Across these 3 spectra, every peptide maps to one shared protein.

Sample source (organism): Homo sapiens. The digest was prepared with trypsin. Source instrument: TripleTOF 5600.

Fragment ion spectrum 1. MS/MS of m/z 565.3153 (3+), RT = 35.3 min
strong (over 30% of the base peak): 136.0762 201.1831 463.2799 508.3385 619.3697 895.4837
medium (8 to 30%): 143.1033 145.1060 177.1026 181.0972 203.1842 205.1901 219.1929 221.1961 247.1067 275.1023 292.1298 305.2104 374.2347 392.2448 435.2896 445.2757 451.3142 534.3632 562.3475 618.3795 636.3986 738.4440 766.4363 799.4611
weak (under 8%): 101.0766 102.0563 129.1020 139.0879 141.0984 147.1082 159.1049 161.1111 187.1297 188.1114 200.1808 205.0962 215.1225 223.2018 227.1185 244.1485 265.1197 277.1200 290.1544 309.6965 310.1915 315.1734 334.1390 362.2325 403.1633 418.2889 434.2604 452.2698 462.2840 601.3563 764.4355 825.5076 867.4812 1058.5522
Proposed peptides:
#1 (+304.21)-SAVGFEYQGK(+304.21) (confidence 0.99)
Peak annotations: 451.3142 = y1 +K(+304.21), 508.3385 = y2 +G, 636.3986 = y3 +Q, 799.4611 = y4 +Y, 392.2448 = b1 +(+304.21)-S, 463.2799 = b2 +A, 562.3475 = b3 +V, 619.3697 = b4 +G, 766.4363 = b5 +F, 895.4837 = b6 +E, 1058.5522 = b7 +Y, 310.1915 = y3-NH3²⁺, 445.2757 = b2-H2O, 601.3563 = b4-H2O, 435.2896 = a2, 534.3632 = a3, 738.4440 = a5, 867.4812 = a6, 177.1026 = int GF-CO, 205.0962 = int GF, 277.1200 = int FE, 292.1298 = int YQ, 334.1390 = int GFE, 102.0563 = imm. E, 136.0762 = imm. Y, 305.2104 = whole tag

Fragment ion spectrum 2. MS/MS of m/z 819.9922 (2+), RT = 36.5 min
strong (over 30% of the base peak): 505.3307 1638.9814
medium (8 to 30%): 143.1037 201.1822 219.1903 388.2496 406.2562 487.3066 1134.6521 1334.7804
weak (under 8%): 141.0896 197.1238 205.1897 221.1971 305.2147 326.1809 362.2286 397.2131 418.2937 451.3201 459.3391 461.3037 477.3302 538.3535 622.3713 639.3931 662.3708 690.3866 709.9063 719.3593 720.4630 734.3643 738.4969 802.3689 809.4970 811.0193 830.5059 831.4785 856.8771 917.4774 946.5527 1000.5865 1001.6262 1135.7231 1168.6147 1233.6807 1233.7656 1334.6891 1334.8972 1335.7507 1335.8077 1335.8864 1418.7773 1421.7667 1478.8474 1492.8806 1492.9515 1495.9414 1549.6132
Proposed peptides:
#1 (+304.21)-TVPVEAVTSK(+304.21) (confidence 0.90)
Peak annotations: 451.3201 = y1 +K(+304.21), 538.3535 = y2 +S, 639.3931 = y3 +T, 809.4970 = y5 +AV, 1134.6521 = y8 +PVE, 406.2562 = b1 +(+304.21)-T, 505.3307 = b2 +V, 830.5059 = b5 +PVE, 1000.5865 = b7 +AV, 622.3713 = y3-NH3, 720.4630 = y4-H2O, 487.3066 = b2-H2O, 477.3302 = a2, 1638.9814 = prec

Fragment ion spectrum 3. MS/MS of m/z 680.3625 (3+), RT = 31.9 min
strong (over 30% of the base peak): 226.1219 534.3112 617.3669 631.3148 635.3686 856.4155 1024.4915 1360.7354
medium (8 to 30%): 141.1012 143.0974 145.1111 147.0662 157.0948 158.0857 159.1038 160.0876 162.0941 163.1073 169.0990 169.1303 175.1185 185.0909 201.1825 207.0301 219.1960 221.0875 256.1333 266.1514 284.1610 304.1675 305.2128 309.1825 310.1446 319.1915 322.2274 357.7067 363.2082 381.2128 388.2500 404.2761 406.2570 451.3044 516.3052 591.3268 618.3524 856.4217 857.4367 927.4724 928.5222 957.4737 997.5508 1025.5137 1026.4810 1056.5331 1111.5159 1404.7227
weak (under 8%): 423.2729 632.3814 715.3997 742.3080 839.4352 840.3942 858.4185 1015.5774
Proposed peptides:
#1 (+304.21)-TQTPPVSPAPQPTEER (confidence 0.99)
Peak annotations: 175.1185 = y1 +R, 304.1675 = y2 +E, 631.3148 = y5 +PTE, 856.4155 = y7 +PQ, 1024.4915 = y9 +PA, 1111.5159 = y10 +S, 1404.7227 = y13 +PPV, 406.2570 = b1 +(+304.21)-T, 534.3112 = b2 +Q, 635.3686 = b3 +T, 928.5222 = b6 +PPV, 1015.5774 = b7 +S, 516.3052 = b2-H2O, 617.3669 = b3-H2O, 715.3997 = b4-NH3, 997.5508 = b7-H2O, 185.0909 = int SP, 266.1514 = int PAP, 284.1610 = int PVS, 381.2128 = int PPVS, 305.2128 = whole tag

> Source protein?
Src substrate cortactin (CTTN, Q14247).

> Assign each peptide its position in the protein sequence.
SAVGFEYQGK (135-144), TVPVEAVTSK (337-346), TQTPPVSPAPQPTEER (399-414).

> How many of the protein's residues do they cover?
36 of 550 residues, which is 7%.